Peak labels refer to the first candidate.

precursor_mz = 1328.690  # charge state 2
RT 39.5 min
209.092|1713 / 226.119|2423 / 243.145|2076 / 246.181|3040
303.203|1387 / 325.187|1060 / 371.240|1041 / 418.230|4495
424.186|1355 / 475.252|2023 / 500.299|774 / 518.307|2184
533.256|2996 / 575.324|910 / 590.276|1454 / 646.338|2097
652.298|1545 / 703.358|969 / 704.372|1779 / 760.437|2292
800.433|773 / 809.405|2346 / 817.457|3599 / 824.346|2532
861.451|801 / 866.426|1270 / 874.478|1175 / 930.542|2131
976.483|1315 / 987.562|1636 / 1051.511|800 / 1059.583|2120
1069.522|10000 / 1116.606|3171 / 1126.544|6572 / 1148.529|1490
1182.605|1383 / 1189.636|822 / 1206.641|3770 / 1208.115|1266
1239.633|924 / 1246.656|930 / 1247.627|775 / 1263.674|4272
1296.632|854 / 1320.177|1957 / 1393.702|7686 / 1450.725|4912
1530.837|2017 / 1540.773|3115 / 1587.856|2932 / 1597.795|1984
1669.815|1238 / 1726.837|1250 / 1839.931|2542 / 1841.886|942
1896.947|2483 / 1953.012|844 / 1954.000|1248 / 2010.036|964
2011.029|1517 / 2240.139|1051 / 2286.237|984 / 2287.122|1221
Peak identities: 246.181 = y(2) +VK, 418.230 = y(4) +GD, 533.256 = y(5) +D, 646.338 = y(6) +I, 809.405 = y(7) +Y, 1069.522 = y(9) +PY, 1182.605 = y(10) +L, 1393.702 = y(12) +PN, 1540.773 = y(13) +F, 1669.815 = y(14) +E, 1839.931 = y(16) +GL, 1953.012 = y(17) +L, 243.145 = b(2) +NK, 371.240 = b(3) +K, 518.307 = b(4) +F, 704.372 = b(5) +E[Carbamidomethyl], 817.457 = b(6) +L, 874.478 = b(7) +G, 987.562 = b(8) +L, 1116.606 = b(9) +E, 1263.674 = b(10) +F, 1587.856 = b(13) +PNL, 2011.029 = b(16) +PYY, 1051.511 = y(9)-H2O, 226.119 = b(2)-NH3, 500.299 = b(4)-H2O, 800.433 = b(6)-NH3, 1246.656 = b(10)-NH3, 1320.177 = precursor-NH3^2+, 325.187 = PNL internal, 424.186 = PYY internal, 652.298 = PYYID internal, 1954.000 = y(17) isotope
Possible peptides: {"NKKFE[Carbamidomethyl]LGLEFPNLPYYIDGDVK": "70%"}
Observed mass: 2655.365 Da

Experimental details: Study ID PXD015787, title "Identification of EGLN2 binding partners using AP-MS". Sample organism: Homo sapiens. Sample conditions: material: cell lysate GST pull-down; extract: GST affinity purification, tryptic peptides. Cleaved with trypsin. Fragmentation was carried out by HCD, with Q Exactive as the instrument.